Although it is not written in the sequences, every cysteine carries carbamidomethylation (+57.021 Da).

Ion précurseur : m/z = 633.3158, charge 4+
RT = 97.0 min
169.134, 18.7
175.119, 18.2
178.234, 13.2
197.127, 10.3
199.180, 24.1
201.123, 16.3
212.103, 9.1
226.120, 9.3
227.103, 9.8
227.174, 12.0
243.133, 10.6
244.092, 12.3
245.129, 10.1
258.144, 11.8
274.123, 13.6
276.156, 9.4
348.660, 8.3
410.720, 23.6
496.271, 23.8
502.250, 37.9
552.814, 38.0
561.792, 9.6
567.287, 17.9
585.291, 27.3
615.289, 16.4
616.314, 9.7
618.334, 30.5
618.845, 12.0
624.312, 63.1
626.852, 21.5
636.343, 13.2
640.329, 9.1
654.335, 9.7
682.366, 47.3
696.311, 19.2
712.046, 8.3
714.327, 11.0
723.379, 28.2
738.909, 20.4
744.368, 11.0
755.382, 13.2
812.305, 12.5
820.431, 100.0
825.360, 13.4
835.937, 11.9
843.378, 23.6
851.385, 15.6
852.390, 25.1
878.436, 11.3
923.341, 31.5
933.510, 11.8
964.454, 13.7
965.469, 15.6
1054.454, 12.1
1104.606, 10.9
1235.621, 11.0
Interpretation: ICKPLHELIMQLLEET(ph)PEEK (prob. 99%)
Molecular formula: C108H181N26O37PS2
Calculated monoisotopic mass: 2529.2260 Da
Explained intensity: 34%
Cleavages seen: 9 of 19
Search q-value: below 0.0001
Species: Mus musculus
Neutral mass: 2529.234 Da
Stretches of unproven order: I1-C2, K3-L8, L13-E14, E15-T16, P17-E18, E19-K20
Explained peaks: y2 (276.16), y4 (502.25), y6 (812.31), y8 (1054.45), b2 (274.12), b8^2 (496.27), b9 (1104.61), b9^2 (552.81), b10^2 (618.33), b11^2 (682.37), b12^2 (738.91), y2-18 (258.14), y5-98 (585.29), y6-98 (714.33), y7-98 (843.38), y7-18 (923.34)
Apparently also in the isolation window: LAMQEFMILPVGASSFR [z=3] - y1 (175.12), y5 (567.29), y6 (624.31), y7 (723.38), y8 (820.43), y9 (933.51)

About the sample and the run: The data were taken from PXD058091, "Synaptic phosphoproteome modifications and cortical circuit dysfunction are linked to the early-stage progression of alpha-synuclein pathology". The sample under study is from Mus musculus. Conditions of this sample: strain: C57; material: sensorimotor cortex homogenate; treatment: monomeric alpha-synuclein (control); time: 3 months post-injection; extract: phosphopeptide enrichment (PolyMAC). The peptides result from digestion with trypsin. Mass spectrometer: Orbitrap Fusion Lumos. Fragmentation method: HCD.